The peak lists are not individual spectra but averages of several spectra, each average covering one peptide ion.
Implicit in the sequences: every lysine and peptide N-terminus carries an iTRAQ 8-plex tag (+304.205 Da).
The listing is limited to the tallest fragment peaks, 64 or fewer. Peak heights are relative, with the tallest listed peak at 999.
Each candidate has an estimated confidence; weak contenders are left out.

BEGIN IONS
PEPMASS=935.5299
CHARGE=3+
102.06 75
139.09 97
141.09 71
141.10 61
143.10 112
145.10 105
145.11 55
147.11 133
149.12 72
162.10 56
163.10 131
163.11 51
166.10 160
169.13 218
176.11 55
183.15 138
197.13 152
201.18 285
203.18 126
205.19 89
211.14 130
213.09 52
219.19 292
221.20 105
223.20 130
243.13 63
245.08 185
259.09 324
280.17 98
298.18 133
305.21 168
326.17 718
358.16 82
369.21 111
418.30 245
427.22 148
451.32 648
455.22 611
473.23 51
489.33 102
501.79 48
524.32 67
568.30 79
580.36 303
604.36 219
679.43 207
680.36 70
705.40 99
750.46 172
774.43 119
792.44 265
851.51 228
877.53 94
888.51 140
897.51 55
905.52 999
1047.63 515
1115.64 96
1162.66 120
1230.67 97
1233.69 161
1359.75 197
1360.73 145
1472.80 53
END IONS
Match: IADTSLPLDELVADPVTAVEK (0.99)
Mods: only the fixed ones
Elemental formula: C111[13C]14H210N28[15N]2O41
Monoisotopic mass: 2803.5680 Da
Share of listed intensity explained: 73%
Bonds covered: 18 of 20
Source protein: Bifunctional protein PutA (putA, P09546)
Location: 570-590
Taxon: Escherichia coli
Order not shown by the fragments: P7-L8, P15-V16
Annotation:
mz,ion
905.52,b6
326.17,internal PLD
451.32,y1
455.22,internal PLDE
1047.63,y7
580.36,y2
792.44,b5
418.30,b1
851.51,y5
604.36,b3
169.13,internal PV-CO
679.43,y3
1359.75,b10
245.08,internal DE
750.46,y4
305.21,whole tag
1233.69,y9
197.13,internal PV
1360.73,b10 M+1
183.15,internal LP-CO
298.18,internal SLP
211.14,internal LP
1162.66,y8
774.43,b5-H2O
369.21,internal PVTA
489.33,b2
705.40,b4
280.17,internal SLP-H2O
1230.67,b9
1115.64,b8
877.53,a6
358.16,internal LDE
568.30,internal PLDEL
102.06,imm. E
524.32,y7++
243.13,internal EL
1472.80,b11
213.09,internal DP

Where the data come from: The sample was prepared from Escherichia coli. Fragmented by HCD.